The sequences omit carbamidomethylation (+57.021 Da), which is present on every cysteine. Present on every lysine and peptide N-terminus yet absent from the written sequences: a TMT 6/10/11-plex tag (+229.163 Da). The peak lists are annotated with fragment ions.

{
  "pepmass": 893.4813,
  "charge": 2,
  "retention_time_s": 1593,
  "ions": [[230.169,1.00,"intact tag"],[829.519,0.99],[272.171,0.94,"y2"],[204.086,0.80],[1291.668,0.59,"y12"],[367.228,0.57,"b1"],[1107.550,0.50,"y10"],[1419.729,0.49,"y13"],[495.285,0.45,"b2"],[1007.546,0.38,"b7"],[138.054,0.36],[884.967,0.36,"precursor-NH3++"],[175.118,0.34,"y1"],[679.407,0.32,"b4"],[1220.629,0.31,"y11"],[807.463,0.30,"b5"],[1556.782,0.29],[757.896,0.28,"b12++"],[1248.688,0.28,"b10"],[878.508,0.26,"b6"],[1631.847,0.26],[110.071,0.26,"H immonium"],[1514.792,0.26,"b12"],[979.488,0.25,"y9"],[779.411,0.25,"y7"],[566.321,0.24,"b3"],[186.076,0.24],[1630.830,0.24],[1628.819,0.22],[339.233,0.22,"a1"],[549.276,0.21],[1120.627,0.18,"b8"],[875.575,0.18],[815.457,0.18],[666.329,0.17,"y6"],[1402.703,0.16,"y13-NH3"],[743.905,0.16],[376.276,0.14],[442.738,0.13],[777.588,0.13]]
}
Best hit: HQALQAEIAGHEPR
Confidence: 0.99
Other candidates: none
Mods: only the fixed ones
Elemental formula: C74[13C]4H125N24[15N]O23
Calculated mass: 1784.9485 Da
Mass error: -0.2 ppm
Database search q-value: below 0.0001
Protein match: Spectrin alpha, non-erythrocytic 1 (SPTAN1, A0ABI8AFI9)
Location: 826-839

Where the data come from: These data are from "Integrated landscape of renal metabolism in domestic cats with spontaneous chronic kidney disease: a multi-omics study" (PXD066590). The origin of the sample is Felis catus. The sample: material: kidney cortex. Peptides were produced with trypsin as the protease. Note that the instrument was Orbitrap Fusion Lumos.